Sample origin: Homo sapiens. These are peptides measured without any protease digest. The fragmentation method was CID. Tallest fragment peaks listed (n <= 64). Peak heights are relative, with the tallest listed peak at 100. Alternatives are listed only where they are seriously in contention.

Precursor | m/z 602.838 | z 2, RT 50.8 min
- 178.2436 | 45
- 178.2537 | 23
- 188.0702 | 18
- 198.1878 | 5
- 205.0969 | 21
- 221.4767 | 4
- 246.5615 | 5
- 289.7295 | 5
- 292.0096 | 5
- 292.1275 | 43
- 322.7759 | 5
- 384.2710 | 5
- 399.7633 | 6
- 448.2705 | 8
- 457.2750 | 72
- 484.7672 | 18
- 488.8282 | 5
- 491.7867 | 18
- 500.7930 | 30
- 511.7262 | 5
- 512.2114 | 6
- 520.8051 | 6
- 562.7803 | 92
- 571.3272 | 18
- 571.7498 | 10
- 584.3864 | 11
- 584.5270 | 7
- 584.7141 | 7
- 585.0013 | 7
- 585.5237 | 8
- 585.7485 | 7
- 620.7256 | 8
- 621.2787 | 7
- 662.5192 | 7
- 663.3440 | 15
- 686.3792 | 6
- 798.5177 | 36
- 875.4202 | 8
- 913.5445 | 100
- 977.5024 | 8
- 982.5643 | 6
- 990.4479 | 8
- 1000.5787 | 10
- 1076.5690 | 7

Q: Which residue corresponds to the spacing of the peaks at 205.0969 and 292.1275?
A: The gap equals 87.0306 and corresponds to serine (S), which has a residue mass of 87.0320.

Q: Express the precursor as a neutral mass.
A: Multiplying (m/z − 1.00728) by 2 gives a neutral mass of 1203.661 Da.

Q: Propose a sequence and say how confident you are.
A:
- KVRSLTLDSW 99%

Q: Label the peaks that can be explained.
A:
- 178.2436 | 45 n/a
- 178.2537 | 23 n/a
- 188.0702 | 18 n/a
- 198.1878 | 5 n/a
- 205.0969 | 21 y1
- 221.4767 | 4 n/a
- 246.5615 | 5 n/a
- 289.7295 | 5 n/a
- 292.0096 | 5 n/a
- 292.1275 | 43 y2
- 322.7759 | 5 n/a
- 384.2710 | 5 b3
- 399.7633 | 6 b7 2+
- 448.2705 | 8 b8-H2O 2+
- 457.2750 | 72 b8 2+
- 484.7672 | 18 n/a
- 488.8282 | 5 n/a
- 491.7867 | 18 b9-H2O 2+
- 500.7930 | 30 b9 2+
- 511.7262 | 5 n/a
- 512.2114 | 6 n/a
- 520.8051 | 6 n/a
- 562.7803 | 92 n/a
- 571.3272 | 18 n/a
- 571.7498 | 10 n/a
- 584.3864 | 11 b5
- 584.5270 | 7 n/a
- 584.7141 | 7 n/a
- 585.0013 | 7 n/a
- 585.5237 | 8 n/a
- 585.7485 | 7 n/a
- 620.7256 | 8 n/a
- 621.2787 | 7 y5
- 662.5192 | 7 n/a
- 663.3440 | 15 n/a
- 686.3792 | 6 n/a
- 798.5177 | 36 b7
- 875.4202 | 8 n/a
- 913.5445 | 100 b8
- 977.5024 | 8 y8
- 982.5643 | 6 b9-H2O
- 990.4479 | 8 n/a
- 1000.5787 | 10 b9
- 1076.5690 | 7 y9

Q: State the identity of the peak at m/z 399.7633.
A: m/z: 399.7633 | Ion: b7 2+ | Description: the first 7 residues (KVRSLTL), charge 2+

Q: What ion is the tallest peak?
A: The ion observed at m/z 913.5445 is b8. It represents the first 8 residues (KVRSLTLD), charge 1+.